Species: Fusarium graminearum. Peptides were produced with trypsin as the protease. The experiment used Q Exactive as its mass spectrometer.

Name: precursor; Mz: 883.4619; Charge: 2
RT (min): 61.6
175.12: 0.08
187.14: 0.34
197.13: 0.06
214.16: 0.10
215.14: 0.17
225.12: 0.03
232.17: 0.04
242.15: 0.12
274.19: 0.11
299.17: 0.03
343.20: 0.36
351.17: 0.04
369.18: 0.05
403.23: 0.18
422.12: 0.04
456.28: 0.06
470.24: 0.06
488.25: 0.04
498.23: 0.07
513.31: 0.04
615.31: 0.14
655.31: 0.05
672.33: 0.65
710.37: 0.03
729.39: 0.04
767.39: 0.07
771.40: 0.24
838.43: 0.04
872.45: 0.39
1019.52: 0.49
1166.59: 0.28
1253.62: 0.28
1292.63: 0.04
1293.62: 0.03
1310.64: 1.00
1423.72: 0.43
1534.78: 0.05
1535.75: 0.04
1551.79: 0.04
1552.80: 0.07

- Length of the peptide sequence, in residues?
  Number of residues: 16.

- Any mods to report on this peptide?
  No modification to report.

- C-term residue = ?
  R (arginine).

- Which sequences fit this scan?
  TLQLGSFFTVGPDEVR
Certainty: 0.99

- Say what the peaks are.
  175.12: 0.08 [y1]
187.14: 0.34 [a2]
197.13: 0.06 [b2-H2O]
214.16: 0.10 [LQ-CO internal]
215.14: 0.17 [b2]
225.12: 0.03 [?]
232.17: 0.04 [?]
242.15: 0.12 [LQ internal]
274.19: 0.11 [y2]
299.17: 0.03 [QLG internal]
343.20: 0.36 [b3]
351.17: 0.04 [?]
369.18: 0.05 [VGPD internal]
403.23: 0.18 [y3]
422.12: 0.04 [?]
456.28: 0.06 [b4]
470.24: 0.06 [?]
488.25: 0.04 [?]
498.23: 0.07 [?]
513.31: 0.04 [b5]
615.31: 0.14 [y5]
655.31: 0.05 [y6-NH3]
672.33: 0.65 [y6]
710.37: 0.03 [?]
729.39: 0.04 [?]
767.39: 0.07 [y14-H2O++]
771.40: 0.24 [y7]
838.43: 0.04 [?]
872.45: 0.39 [y8]
1019.52: 0.49 [y9]
1166.59: 0.28 [y10]
1253.62: 0.28 [y11]
1292.63: 0.04 [y12-H2O]
1293.62: 0.03 [y12-NH3]
1310.64: 1.00 [y12]
1423.72: 0.43 [y13]
1534.78: 0.05 [?]
1535.75: 0.04 [?]
1551.79: 0.04 [y14]
1552.80: 0.07 [y14 13C]

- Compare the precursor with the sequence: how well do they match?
  theoretical_mz=883.4596; error=+2.6 ppm.

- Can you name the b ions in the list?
  b2, b3, b4 and b5.